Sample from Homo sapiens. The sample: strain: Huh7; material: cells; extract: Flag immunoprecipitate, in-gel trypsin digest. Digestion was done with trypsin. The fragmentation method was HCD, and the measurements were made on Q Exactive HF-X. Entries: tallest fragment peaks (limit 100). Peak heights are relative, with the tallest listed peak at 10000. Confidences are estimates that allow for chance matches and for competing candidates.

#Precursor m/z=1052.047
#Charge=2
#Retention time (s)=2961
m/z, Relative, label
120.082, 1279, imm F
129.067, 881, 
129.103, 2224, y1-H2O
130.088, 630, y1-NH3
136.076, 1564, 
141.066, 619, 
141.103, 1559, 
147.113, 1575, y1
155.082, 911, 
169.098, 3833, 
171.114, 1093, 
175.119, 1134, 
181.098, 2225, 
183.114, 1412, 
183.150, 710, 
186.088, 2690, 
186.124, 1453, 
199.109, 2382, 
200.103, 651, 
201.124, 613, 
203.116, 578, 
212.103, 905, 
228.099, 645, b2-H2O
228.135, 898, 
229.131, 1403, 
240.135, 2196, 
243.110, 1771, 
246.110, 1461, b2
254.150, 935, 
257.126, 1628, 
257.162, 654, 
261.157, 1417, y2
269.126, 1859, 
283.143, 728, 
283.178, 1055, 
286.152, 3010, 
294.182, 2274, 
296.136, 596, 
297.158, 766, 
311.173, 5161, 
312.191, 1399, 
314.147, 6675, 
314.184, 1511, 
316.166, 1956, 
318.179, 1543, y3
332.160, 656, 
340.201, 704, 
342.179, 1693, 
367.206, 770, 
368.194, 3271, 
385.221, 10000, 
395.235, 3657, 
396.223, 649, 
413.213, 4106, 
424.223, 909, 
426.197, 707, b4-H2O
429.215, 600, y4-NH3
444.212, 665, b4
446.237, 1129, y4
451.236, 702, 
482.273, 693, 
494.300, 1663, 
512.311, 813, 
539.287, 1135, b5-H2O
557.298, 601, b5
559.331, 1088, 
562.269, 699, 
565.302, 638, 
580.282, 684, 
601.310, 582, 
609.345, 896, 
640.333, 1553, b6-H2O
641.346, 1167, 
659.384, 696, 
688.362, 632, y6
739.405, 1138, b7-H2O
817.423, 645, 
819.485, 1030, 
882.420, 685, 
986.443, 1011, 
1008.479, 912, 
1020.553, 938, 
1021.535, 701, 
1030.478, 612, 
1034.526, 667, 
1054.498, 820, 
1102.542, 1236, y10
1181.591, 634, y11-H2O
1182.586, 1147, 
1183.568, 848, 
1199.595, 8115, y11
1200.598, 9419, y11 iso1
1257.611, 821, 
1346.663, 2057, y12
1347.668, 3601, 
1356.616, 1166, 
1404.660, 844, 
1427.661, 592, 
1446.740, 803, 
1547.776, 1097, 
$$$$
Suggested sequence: [Carbamidomethyl]-STPTLTVFPPSTEELQGNK (prob. 0.40)